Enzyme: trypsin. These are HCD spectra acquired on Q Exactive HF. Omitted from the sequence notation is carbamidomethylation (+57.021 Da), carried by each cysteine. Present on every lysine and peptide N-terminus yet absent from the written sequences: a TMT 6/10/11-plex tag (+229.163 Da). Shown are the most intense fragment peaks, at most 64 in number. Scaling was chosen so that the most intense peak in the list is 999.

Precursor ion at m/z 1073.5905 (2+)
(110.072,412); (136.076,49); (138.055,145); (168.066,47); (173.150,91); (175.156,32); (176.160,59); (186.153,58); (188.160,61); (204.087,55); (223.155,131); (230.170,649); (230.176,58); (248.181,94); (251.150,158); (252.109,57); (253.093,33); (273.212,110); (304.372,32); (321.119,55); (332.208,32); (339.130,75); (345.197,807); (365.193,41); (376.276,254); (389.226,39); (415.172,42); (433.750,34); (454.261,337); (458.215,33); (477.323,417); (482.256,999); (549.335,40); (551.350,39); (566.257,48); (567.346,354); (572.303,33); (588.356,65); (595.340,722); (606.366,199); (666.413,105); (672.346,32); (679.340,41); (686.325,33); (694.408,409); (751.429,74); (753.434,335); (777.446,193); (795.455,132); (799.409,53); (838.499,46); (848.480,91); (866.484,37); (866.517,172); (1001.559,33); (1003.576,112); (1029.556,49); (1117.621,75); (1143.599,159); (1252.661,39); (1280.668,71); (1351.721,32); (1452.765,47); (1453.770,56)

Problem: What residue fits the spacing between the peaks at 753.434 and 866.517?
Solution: Gap 113.083: leucine or isoleucine (L/I), residue mass 113.084.

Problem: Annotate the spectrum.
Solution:
110.072 H immonium
136.076 Y immonium
223.155 internal-HL-28
230.170 tag ion
251.150 internal-HL
252.109 internal-NH
345.197 b1
365.193 internal-NHL
376.276 y1
415.172 internal-YNH
454.261 a2
477.323 y2
482.256 b2
567.346 a3
572.303 b8^2+
588.356 y3-18
595.340 b3
606.366 y3
666.413 a4
694.408 b4
753.434 y4
777.446 b5-18
795.455 b5
848.480 b6-18
866.517 y5
1001.559 a7
1003.576 y6
1029.556 b7
1117.621 y7
1143.599 b8
1252.661 a9
1280.668 b9
1351.721 y9
1452.765 y10
1453.770 y10 isotope

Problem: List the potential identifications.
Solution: DHLVTAYNHLFETK
Estimated confidence: 99%

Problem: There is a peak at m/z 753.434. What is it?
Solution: mz=753.434; ion=y4; description=the last 4 residues (FETK), charge 1+

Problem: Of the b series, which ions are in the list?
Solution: b1, b2, b3, b4, b5, b7, b8 and b9.

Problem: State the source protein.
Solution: Peptidyl-prolyl cis-trans isomerase FKBP3 (FKBP3, Q00688), residues 57 to 70.

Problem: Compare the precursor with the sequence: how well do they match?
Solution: Theoretical m/z 1073.5885; mass error +1.9 ppm.